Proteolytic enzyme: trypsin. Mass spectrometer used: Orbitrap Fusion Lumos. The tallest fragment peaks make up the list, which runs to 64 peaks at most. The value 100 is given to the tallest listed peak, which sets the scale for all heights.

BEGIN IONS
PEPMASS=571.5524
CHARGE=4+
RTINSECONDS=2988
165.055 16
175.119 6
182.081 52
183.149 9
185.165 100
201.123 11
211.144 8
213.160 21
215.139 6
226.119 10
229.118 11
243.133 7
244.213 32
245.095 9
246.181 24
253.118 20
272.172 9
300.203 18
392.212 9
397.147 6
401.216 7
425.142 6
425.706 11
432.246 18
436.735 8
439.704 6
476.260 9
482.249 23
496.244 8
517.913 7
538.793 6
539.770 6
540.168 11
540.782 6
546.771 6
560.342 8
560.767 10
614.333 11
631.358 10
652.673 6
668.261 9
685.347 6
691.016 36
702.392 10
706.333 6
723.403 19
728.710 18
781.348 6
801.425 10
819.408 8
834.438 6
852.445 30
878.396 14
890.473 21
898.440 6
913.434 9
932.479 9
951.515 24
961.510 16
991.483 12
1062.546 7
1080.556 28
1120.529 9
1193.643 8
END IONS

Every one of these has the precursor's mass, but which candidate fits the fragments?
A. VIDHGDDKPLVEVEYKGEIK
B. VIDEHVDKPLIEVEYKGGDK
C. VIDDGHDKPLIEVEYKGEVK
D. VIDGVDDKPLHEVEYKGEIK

Answer: C
Number of matched b and y ions: 6 for A, 5 for B, 16 for C and 4 for D.

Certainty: very strong
Peaks accounted for: 183.149 internal PL-CO, 185.165 a2, 201.123 internal ID-CO, 211.144 internal PL, 213.160 b2, 215.139 internal IE-CO, 229.118 internal ID, 243.133 internal IE, 246.181 y2, 425.142 internal DDGH, 432.246 y4, 476.260 y8++, 540.782 y9++, 560.342 y5, 614.333 y16+++, 652.673 y17+++, 691.016 y18+++, 702.392 y12++, 723.403 y6, 728.710 y19+++, 834.438 y7-H2O, 852.445 y7, 951.515 y8, 1062.546 y9-H2O, 1080.556 y9, 1193.643 y10